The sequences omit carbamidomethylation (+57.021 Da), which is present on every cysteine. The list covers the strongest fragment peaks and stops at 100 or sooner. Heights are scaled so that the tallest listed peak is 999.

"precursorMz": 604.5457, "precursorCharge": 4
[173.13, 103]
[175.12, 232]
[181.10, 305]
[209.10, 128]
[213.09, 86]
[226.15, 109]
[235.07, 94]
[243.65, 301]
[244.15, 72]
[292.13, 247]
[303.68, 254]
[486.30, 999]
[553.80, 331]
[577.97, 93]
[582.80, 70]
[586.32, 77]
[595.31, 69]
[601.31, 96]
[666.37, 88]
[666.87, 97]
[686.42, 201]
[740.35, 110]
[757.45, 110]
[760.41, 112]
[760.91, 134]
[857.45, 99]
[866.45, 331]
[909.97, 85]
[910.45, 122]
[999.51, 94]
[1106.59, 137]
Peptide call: YQM[Oxidation]SASPDTSPKPHDASIPITR, probability 90%
Mods: oxidation on M3 | Calculated monoisotopic mass: 2414.1536 Da | Intensity explained: 72% | Backbone bonds with an ion: 10 of 21 | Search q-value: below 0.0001
Assignments: y1 = 175.12 | int. PD = 213.09 | int. PK = 226.15 | int. M[Oxidation]S = 235.07 | y4++ = 243.65 | b2 = 292.13 | y4 = 486.30 | y10++ = 553.80 | y16+++ = 577.97 | y12++ = 666.37 | y12++ iso1 = 666.87 | y6 = 686.42 | y7 = 757.45 | y14++ = 760.41 | y14++ iso1 = 760.91 | y16-H2O++ = 857.45 | y16++ = 866.45 | y17++ = 909.97 | y10 = 1106.59

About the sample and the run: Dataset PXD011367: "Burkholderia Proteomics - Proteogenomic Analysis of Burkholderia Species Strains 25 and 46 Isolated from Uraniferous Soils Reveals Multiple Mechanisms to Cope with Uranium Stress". The sample comes from Burkholderia sp. H5.7(2011). The sample: strain: SRS-46; genome: SAMN08567954; material: cells; treatment: untreated (no uranium); dose: 0 µM uranium; time: 1 day; medium: 4 M medium with 0.04% yeast extract. Cleaved with trypsin. The experiment used Q Exactive as its mass spectrometer.